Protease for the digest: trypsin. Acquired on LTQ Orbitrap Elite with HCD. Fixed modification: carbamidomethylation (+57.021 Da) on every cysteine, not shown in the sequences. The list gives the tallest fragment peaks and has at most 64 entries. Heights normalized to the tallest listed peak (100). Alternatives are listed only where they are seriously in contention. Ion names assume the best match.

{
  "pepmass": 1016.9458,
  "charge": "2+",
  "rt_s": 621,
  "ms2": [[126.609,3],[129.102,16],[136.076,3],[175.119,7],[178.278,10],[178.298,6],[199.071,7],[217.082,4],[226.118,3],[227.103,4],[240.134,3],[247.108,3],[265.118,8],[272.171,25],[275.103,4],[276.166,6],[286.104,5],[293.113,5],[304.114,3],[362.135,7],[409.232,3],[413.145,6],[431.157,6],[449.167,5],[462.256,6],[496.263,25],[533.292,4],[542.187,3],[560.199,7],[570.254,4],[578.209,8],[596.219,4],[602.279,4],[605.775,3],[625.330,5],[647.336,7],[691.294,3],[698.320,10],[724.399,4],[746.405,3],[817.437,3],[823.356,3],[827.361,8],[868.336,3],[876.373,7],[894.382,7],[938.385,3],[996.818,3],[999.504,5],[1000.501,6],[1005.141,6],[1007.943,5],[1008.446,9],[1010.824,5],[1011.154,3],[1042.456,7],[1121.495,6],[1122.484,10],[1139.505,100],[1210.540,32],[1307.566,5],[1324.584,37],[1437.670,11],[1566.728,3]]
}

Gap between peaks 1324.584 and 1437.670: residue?
gap=113.086; residue=leucine or isoleucine (L/I); residue mass=113.084

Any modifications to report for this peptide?
None.

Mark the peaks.
175.12 = y1 | 272.17 = y2 | 409.23 = y3 | 496.26 = y4 | 698.32 = y6 | 827.36 = y7 | 1042.46 = y9 | 1139.51 = y10 | 570.25 = y10++ | 1210.54 = y11 | 605.78 = y11++ | 1324.58 = y12 | 1437.67 = y13 | 1566.73 = y14 | 293.11 = b2 | 596.22 = b5 | 894.38 = b8 | 938.39 = y8-NH3 | 1121.50 = y10-H2O | 1122.48 = y10-NH3 | 1307.57 = y12-NH3 | 275.10 = b2-H2O | 362.14 = b3-H2O | 449.17 = b4-H2O | 578.21 = b5-H2O | 691.29 = b6-H2O | 876.37 = b8-H2O | 265.12 = a2 | 1007.94 = parent-H2O++ | 199.07 = internal SE-H2O | 217.08 = internal SE | 286.10 = internal SSE-H2O | 304.11 = internal SSE | 136.08 = imm. Y | 1008.45 = parent-H2O++ isotope

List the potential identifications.
EYSSELNAPSQESDSHPR (prob. 0.99)

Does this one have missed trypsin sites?
The peptide contains none.

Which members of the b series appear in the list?
b2, b5 and b8.

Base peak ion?
m/z 1139.505 is identified as y10, representing the last 10 residues (PSQESDSHPR), charge 1+.